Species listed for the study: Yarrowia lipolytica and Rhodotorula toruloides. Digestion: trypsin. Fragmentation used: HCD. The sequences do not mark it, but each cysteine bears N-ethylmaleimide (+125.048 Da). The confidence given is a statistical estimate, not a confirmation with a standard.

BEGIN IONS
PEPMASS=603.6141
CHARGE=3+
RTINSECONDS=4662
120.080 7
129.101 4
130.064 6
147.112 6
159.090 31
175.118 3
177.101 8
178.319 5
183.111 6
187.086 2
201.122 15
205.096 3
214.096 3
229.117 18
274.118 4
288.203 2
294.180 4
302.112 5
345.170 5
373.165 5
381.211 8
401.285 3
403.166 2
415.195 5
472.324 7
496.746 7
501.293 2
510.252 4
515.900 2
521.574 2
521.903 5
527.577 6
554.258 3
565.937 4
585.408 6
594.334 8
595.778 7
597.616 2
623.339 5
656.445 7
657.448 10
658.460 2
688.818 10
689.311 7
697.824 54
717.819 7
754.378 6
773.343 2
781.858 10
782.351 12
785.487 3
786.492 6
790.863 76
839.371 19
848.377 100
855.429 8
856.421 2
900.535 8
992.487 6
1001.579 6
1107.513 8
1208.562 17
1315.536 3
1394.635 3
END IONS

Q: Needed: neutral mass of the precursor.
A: Result 1807.820 Da; calc: (m/z − 1.00728) × 3.

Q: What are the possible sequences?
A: IDWWTDHTMIESFK
Conf.: confident, 99%

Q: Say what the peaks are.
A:
120.080  immonium F
129.101  y1-H2O+
147.112  y1+
159.090  immonium W
201.122  a2+
229.117  b2+
274.118  int. DW-CO
294.180  y2+
302.112  int. DW
345.170  int. WW-CO
373.165  int. WW
381.211  y3+
415.195  b3+
496.746  y8++
510.252  y4+
527.577  y12+++
554.258  y9++
595.778  y10-H2O++
597.616  precursor-H2O+++
623.339  y5+
688.818  y11-H2O++
689.311  y11-NH3++
697.824  y11++
754.378  y6+
781.858  y12-H2O++
782.351  y12-NH3++
790.863  y12++
839.371  y13-H2O++
848.377  y13++
855.429  y7+
992.487  y8+
1107.513  y9+
1208.562  y10+
1394.635  y11+
Another precursor seems to contribute: GFTNEALALLR/2 at m/z 602.84, with y1+ 175.118, b2+ 205.096, y2+ 288.203, y3+ 401.285, y4+ 472.324, y5+ 585.408, y6+ 656.445, y7+ 785.487